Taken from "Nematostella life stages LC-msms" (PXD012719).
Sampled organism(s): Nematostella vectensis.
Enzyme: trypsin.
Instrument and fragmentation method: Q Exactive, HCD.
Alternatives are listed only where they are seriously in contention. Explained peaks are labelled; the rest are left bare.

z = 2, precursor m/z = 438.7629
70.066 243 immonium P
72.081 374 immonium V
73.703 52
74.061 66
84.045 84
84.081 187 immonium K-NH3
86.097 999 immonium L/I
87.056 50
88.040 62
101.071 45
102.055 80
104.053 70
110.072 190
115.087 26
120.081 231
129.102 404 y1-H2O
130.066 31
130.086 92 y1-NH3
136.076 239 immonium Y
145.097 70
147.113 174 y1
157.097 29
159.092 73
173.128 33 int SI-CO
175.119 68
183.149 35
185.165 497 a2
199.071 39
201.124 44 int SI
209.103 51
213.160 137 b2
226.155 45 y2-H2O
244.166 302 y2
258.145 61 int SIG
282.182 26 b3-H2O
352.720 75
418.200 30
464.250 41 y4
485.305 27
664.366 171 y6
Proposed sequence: LVSIGYPK - very high
Mods: none; Chemical formula: C42H69N9O11; Calculated mass: 875.5117 Da; Matched intensity: 73%; Cleavages seen: 4 of 7; From protein: Cytosolic purine 5'-nucleotidase (NEMVEDRAFT_v1g179376, A7RLG5); Species: Nematostella vectensis